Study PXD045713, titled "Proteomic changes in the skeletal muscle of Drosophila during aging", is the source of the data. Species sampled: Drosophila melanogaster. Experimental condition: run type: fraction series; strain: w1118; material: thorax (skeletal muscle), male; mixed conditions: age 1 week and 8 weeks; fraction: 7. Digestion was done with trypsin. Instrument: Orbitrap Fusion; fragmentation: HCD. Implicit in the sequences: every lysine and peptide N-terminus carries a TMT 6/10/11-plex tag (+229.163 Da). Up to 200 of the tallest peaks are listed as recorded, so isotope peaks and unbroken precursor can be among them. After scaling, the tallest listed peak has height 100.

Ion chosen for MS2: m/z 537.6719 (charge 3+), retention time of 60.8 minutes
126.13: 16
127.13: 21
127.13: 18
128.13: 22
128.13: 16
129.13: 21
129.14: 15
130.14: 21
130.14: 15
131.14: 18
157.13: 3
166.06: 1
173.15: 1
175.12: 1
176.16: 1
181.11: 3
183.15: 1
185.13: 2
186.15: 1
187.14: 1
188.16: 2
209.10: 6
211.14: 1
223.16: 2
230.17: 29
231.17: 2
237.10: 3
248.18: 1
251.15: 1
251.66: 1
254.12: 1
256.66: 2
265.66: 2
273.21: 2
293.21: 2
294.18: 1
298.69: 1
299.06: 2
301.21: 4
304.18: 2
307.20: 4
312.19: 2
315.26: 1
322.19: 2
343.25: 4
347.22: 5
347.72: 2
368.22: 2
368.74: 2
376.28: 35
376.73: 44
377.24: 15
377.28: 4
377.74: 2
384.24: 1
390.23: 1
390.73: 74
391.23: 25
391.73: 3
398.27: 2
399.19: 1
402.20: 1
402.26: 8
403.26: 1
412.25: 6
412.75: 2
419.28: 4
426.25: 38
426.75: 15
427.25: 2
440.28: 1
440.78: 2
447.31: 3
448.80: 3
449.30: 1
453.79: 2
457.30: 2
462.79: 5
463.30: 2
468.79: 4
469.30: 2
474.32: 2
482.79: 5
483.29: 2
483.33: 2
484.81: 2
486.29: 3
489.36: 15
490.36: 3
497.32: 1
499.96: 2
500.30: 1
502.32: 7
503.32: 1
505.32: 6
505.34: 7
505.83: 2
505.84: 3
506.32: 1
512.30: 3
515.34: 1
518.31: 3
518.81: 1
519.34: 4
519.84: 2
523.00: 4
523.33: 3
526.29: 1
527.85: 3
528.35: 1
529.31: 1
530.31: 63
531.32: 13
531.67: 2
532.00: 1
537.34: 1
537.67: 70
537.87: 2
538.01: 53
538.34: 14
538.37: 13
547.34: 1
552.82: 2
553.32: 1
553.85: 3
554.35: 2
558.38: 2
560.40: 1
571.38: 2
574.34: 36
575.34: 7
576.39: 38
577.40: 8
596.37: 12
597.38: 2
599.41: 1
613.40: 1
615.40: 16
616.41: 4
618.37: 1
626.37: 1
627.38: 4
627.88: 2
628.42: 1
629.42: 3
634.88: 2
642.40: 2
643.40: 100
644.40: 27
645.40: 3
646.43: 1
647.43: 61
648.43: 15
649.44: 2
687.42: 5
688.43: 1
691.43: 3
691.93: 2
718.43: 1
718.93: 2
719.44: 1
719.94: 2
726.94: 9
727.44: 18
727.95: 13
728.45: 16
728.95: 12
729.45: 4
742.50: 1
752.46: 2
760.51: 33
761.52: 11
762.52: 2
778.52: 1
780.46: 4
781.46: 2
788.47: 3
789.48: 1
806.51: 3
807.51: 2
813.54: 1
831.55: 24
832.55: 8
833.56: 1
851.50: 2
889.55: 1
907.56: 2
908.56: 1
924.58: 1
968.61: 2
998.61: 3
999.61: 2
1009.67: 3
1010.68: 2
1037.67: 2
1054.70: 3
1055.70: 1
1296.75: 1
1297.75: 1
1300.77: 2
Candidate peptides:
- ATQLHAIASLK	99%
PTMs: only the fixed ones; Error: +1.1 ppm; Bond coverage: 10 of 10; Protein match: Sodium/potassium/calcium exchanger Nckx30C (Nckx30C, Q9U6A0); Order not shown by the fragments: none
Peak identities: {"126.13": "tag reporter", "127.13": "tag reporter", "127.13": "tag reporter", "128.13": "tag reporter", "128.13": "tag reporter", "129.13": "tag reporter", "129.14": "tag reporter", "130.14": "tag reporter", "130.14": "tag reporter", "131.14": "tag reporter", "157.13": "int AI-CO", "181.11": "int HA-CO", "185.13": "int AI", "209.10": "int HA", "223.16": "int LH-CO", "230.17": "cleaved tag", "231.17": "cleaved tag 13C", "251.15": "int LH", "273.21": "a1", "301.21": "b1", "322.19": "int LHA", "376.28": "y1", "377.28": "y1 13C", "384.24": "b2-H2O", "390.73": "b5 2+", "391.23": "b5 2+ 13C", "391.73": "b5 2+ 13C2", "402.26": "b2", "403.26": "b2 13C", "426.25": "b6 2+", "426.75": "b6 2+ 13C", "427.25": "b6 2+ 13C2", "482.79": "b7 2+", "483.29": "b7 2+ 13C", "484.81": "y7 2+", "489.36": "y2", "490.36": "y2 13C", "502.32": "a3", "503.32": "a3 13C", "512.30": "b3-H2O", "518.31": "b8 2+", "518.81": "b8 2+ 13C", "530.31": "b3", "531.32": "b3 13C", "531.67": "precursor-H2O 3+", "532.00": "precursor-H2O 3+ 13C", "537.67": "precursor 3+", "538.01": "precursor 3+ 13C", "538.34": "precursor 3+ 13C2", "552.82": "b9-H2O 2+", "553.32": "b9-H2O 2+ 13C", "558.38": "y3-H2O", "576.39": "y3", "577.40": "y3 13C", "596.37": "y9-H2O 2+", "615.40": "a4", "616.41": "a4 13C", "618.37": "b10 2+", "626.37": "b4-NH3", "629.42": "y4-H2O", "643.40": "b4", "644.40": "b4 13C", "645.40": "b4 13C2", "647.43": "y4", "648.43": "y4 13C", "649.44": "y4 13C2", "742.50": "y5-H2O", "752.46": "a5", "760.51": "y5", "761.52": "y5 13C", "762.52": "y5 13C2", "780.46": "b5", "781.46": "b5 13C", "813.54": "y6-H2O", "831.55": "y6", "832.55": "y6 13C", "833.56": "y6 13C2", "851.50": "b6", "968.61": "y7"}